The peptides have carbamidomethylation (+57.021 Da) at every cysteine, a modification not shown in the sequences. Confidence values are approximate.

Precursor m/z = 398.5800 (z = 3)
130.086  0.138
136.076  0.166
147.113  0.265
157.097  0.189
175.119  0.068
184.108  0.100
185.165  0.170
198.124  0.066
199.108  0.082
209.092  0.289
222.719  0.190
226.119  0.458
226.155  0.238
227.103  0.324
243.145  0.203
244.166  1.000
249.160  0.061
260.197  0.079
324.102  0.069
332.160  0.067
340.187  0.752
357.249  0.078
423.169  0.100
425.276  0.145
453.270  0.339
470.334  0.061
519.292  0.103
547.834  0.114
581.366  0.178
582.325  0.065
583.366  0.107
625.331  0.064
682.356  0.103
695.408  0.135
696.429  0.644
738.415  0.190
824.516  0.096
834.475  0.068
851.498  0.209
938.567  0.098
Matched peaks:
| m/z | ion |
|---|---|
| 244.166 | y2 |
| 340.187 | internal PEL |
| 696.429 | y6 |
| 453.270 | internal PELL |
| 147.113 | y1 |
| 226.155 | y2-H2O |
| 157.097 | b2 |
| 581.366 | y5-H2O |
| 130.086 | y1-NH3 |
| 547.834 | y10++ |
| 938.567 | y8 |
| 824.516 | y7 |
| 357.249 | y3 |
| 470.334 | y4 |
Candidates: {"VGVNKPELLPK": "confident"}
Mods: none; Explained intensity: 53%; Protein match: TPM domain-containing protein (KK1_029092, A0A151S318); Position in protein: 88-98; Organism: Cajanus cajan; Residues whose order the peaks leave open: P6-E7

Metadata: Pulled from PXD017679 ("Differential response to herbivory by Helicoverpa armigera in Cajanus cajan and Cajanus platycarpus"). organism=Cajanus cajan. Experimental condition: material: leaf. Protease used: trypsin. The mass spectrometer used for acquisition was Q Exactive HF.